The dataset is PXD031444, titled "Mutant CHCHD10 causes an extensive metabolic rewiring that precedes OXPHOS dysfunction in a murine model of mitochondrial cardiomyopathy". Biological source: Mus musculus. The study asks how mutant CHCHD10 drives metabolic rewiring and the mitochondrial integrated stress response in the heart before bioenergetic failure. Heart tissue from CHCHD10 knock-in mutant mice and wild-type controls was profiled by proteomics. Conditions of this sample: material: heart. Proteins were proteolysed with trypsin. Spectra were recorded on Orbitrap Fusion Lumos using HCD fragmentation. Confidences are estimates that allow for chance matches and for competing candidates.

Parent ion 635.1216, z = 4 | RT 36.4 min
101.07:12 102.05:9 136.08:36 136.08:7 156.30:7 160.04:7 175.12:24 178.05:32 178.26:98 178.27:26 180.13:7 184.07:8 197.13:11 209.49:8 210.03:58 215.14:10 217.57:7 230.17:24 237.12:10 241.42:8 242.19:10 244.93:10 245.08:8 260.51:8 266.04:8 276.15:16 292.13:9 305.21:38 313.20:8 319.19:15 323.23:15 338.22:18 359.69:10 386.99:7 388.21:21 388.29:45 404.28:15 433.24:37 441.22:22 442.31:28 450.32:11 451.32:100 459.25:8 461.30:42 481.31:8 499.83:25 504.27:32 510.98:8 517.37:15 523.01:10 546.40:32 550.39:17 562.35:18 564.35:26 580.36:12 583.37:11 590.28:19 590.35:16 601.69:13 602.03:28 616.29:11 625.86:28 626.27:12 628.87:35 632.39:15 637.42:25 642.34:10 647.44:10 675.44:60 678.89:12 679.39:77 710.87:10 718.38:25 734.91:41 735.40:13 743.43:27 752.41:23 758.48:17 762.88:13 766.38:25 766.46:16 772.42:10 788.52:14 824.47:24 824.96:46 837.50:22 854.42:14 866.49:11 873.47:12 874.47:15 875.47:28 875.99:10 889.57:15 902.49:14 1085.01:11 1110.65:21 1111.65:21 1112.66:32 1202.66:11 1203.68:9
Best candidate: IK[TMTpro]ELTYQTEEDK[TMTpro]K[TMTpro]
Confidence in the match: 99%
Could also be: -
Mods: a TMTpro tag on K2, a TMTpro tag on K12 and a TMTpro tag on K13
Molecular formula: C95[13C]21H192N20[15N]6O35
Intensity explained: 31%
Bonds covered: 11 of 12
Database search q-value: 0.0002
Species: Mus musculus
Fragment assignments:
* 101.07 = immonium Q
* 102.05 = immonium E
* 136.08 = immonium Y
* 305.21 = tag ion
* 338.22 = b3²⁺
* 442.31 = y2²⁺
* 451.32 = y1
* 499.83 = y3²⁺
* 546.40 = b2
* 564.35 = y4²⁺
* 628.87 = y5²⁺
* 647.44 = a3
* 675.44 = b3
* 679.39 = y6²⁺
* 734.91 = y7-NH3²⁺
* 743.43 = y7²⁺
* 788.52 = b4
* 824.96 = y8²⁺
* 889.57 = b5